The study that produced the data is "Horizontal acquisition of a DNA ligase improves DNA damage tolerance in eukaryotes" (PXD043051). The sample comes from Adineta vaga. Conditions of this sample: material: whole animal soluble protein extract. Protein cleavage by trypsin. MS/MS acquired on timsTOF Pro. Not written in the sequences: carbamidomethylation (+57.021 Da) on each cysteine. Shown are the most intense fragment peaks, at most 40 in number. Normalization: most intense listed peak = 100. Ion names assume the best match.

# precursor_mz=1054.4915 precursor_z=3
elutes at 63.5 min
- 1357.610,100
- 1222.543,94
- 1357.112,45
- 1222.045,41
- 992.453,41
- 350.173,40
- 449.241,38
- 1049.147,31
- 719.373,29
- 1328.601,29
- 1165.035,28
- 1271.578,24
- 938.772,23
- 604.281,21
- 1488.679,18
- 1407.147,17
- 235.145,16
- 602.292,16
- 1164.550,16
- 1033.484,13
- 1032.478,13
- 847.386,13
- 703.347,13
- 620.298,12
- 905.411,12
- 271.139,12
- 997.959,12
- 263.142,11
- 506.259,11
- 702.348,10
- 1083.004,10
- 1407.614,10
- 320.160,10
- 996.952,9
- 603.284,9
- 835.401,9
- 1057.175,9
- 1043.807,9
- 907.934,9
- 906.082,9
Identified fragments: 271.139 internal VGN, 320.160 internal YVG, 350.173 b3, 449.241 b4, 506.259 b5, 602.292 b6-18, 603.284 b6-17, 604.281 y10^2, 620.298 b6, 702.348 b7-17, 719.373 b7, 905.411 y8-18, 992.453 y26^3, 996.952 y17^2, 1032.478 y18^2, 1083.004 y19^2, 1164.550 y20^2, 1222.045 y21^2, 1222.543 y21^2+i, 1271.578 y22^2, 1328.601 y23^2, 1357.112 y24^2, 1357.610 y24^2+i
Likeliest peptide: SVYVGNVDYTATAQELENHFHGCGSIHR
Probability correct: 90%
Runners-up: none
Modified residues: only the fixed ones; Elemental formula: C136H201N41O45S; Calculated mass: 3160.4421 Da; Precursor error: +3.3 ppm